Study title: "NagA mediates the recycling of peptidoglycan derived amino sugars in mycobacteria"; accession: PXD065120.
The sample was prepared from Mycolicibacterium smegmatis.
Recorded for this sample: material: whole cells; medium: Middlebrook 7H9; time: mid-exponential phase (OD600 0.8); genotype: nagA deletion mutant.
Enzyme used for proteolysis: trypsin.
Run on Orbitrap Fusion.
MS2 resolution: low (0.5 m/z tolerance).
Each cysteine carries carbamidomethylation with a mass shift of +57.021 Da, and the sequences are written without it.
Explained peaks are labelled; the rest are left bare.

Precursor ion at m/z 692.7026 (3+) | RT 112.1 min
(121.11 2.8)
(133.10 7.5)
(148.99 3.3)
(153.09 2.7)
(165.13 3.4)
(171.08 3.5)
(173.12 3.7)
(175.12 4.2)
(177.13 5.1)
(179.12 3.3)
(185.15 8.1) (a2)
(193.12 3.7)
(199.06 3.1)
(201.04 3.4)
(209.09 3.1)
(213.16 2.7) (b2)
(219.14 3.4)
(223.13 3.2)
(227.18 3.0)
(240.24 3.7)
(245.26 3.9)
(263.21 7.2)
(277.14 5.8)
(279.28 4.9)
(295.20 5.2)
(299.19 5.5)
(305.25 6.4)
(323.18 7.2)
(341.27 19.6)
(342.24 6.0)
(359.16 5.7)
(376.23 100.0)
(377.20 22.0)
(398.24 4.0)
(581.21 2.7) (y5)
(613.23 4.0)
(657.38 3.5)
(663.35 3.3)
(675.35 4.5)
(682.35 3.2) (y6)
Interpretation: LVPEALMAVIEEVTAAYEK
How sure: 60%